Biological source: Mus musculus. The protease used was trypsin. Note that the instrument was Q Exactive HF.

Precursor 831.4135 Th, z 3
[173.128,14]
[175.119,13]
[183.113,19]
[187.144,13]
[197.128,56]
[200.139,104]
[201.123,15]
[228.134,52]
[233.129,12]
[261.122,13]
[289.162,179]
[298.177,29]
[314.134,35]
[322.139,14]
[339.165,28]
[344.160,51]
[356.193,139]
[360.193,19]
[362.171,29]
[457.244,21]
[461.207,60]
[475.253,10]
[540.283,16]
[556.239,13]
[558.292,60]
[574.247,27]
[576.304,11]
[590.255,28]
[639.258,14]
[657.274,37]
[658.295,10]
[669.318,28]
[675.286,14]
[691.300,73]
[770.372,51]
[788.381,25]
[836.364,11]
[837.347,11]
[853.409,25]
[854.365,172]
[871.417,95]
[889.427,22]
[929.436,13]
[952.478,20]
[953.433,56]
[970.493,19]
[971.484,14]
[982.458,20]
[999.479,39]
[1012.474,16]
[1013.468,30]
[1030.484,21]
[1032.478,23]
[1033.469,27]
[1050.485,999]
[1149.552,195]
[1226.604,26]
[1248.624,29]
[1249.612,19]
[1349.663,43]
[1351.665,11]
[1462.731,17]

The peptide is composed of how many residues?
It has 23 residues.

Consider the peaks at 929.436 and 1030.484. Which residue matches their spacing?
The spacing of 101.048 matches threonine (T), whose residue mass is 101.048.

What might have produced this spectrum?
  NLQPDTPYTITVVPVYTEGDGGR 99%

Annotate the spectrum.
y1+ = 175.119 | y3+ = 289.162 | y5+ = 461.207 | y6+ = 590.255 | y7+ = 691.300 | y8+ = 854.365 | y9+ = 953.433 | y10+ = 1050.485 | y11+ = 1149.552 | y12+ = 1248.624 | y13+ = 1349.663 | b2+ = 228.134 | b3+ = 356.193 | b6+ = 669.318 | b8+ = 929.436 | b9+ = 1030.484 | y10-H2O+ = 1032.478 | b3-NH3+ = 339.165 | b9-H2O+ = 1012.474 | b11-H2O+ = 1226.604 | a2+ = 200.139 | int(TV-CO) = 173.128 | int(TV-H2O) = 183.113 | int(VP) = 197.128 | int(TV) = 201.123 | int(PY-CO) = 233.129 | int(PY) = 261.122 | int(PDT) = 314.134 | int(TPY-H2O) = 344.160 | int(PVY) = 360.193 | int(TPY) = 362.171 | int(PYTI) = 475.253 | int(PDTPY) = 574.247 | int(PYTIT) = 576.304

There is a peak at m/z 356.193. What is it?
m/z: 356.193 | Ion: b3+ | Description: the first 3 residues (NLQ), charge 1+

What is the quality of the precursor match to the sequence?
Error in ppm: -1.8 (calculated m/z 831.4150).